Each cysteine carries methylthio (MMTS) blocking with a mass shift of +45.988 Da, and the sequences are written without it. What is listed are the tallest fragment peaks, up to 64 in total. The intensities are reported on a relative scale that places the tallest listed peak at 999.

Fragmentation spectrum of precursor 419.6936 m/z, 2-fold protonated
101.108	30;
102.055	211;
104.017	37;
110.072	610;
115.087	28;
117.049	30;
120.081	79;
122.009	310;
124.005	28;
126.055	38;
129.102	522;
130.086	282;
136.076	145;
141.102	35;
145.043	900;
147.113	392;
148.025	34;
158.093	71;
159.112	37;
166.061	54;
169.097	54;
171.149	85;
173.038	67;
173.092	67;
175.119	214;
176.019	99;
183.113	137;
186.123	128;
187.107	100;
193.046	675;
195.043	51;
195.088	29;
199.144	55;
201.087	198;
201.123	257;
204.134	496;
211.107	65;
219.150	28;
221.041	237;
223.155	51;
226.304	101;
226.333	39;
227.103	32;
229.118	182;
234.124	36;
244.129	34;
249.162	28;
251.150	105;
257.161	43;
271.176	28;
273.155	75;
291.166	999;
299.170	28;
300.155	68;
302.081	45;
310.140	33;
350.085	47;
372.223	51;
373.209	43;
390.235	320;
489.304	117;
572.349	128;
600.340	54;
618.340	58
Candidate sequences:
1. CAEVVSGK 99%
PTMs: only the fixed ones | Elemental formula: C33H59N9O12S2 | Precursor mass error: +0.2 ppm | Explained intensity: 64% | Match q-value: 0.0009 | From protein: Isoleucine--tRNA ligase, mitochondrial (IARS2, Q9NSE4) | Organism: Homo sapiens | Precursor neutral mass: 837.373 Da | Order taken from the database: C1-A2
Fragment matches:
291.166 y3
193.046 a2
129.102 y1-H2O
204.134 y2
147.113 y1
390.235 y4
122.009 a1
130.086 y1-NH3
201.123 internal-EV-CO
221.041 b2
102.055 imm E
201.087 internal-AE
229.118 internal-EV
186.123 y2-H2O
489.304 y5
187.107 y2-NH3
171.149 internal-VV-CO
273.155 y3-H2O
300.155 internal-AEV
173.092 internal-AE-CO
211.107 internal-EV-H2O
618.340 y6
199.144 internal-VV
600.340 y6-H2O
372.223 y4-H2O
350.085 b3
373.209 y4-NH3
244.129 internal-VSG
101.108 imm K

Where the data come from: Sample: Homo sapiens. Conditions of this sample: strain: HEK293T; material: whole-cell lysate; extract: none (whole-cell digest); pool: Control-PEROXO and HA-PEROXO cells combined, high pH fractionated. The protease used was trypsin. The instrument in this experiment was Q Exactive HF-X.